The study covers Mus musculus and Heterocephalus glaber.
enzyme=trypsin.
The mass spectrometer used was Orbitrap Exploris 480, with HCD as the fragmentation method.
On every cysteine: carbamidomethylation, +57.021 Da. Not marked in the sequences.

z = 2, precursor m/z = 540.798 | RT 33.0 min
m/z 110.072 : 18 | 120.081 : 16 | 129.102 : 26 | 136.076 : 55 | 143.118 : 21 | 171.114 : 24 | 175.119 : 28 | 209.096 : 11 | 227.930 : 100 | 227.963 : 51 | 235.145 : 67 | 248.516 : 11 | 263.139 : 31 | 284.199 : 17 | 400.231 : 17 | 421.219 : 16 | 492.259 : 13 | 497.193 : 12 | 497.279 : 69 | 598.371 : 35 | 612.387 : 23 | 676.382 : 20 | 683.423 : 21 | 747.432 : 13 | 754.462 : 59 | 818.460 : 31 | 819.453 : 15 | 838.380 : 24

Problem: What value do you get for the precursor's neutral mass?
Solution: (m/z − 1.00728) × 2 = 1079.581 Da.

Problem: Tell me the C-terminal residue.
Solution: Arginine, written R.

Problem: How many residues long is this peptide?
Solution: Number of residues: 10.

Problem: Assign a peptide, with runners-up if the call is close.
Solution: YVAAALAVM(ox)R
Confidence in the match: very high, 99%
Competing matches: -

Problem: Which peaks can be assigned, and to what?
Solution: 136.076 imm(Y); 175.119 y1; 235.145 a2; 263.139 b2; 284.199 int LAV; 421.219 y3; 492.259 y4; 612.387 y6-CH4SO; 676.382 y6; 683.423 y7-CH4SO; 754.462 y8-CH4SO; 818.460 y8

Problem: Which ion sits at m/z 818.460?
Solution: m/z 818.460 is assigned as y8, that is, the last 8 residues (AAALAVMR), charge 1+.

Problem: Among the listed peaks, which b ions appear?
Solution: b2.

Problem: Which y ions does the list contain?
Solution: y1, y3, y4, y6 and y8.

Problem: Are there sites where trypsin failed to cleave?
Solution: It has none.